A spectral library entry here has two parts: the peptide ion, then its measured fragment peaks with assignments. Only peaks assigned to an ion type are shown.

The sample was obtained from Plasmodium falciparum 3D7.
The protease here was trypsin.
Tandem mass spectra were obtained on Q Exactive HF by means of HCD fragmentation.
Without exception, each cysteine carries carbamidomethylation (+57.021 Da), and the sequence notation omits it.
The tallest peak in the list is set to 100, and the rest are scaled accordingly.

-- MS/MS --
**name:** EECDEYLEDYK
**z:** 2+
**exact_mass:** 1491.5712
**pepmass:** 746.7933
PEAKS
129.102:39%[y1-H2O] 130.086:21%[y1-NH3] 133.043:86%[Imm-C(cam)] 136.075:42%[Imm-Y] 147.113:47%[y1] 231.097:48%[a2] 241.081:46%[b2-H2O] 245.076:33%[int(DE)]
249.158:12%[int(YL-CO)] 259.092:14%[b2] 276.065:35%[int(CD)] 277.155:12%[int(YL)] 310.175:100%[y2] 358.161:19%[int(LED)] 387.097:13%[int(ECD-H2O)] 401.111:30%[b3-H2O]
405.107:37%[int(ECD)] 408.138:20%[int(DEY)] 425.201:40%[y3] 516.138:24%[b4-H2O] 521.224:19%[int(DEYL)] 536.235:16%[y4-H2O] 554.245:43%[y4] 568.167:13%[int(CDEY)]
667.329:49%[y5] 830.392:38%[y6] 959.435:18%[y7] 1074.461:25%[y8] 1234.488:15%[y9]
Est. probability: 99%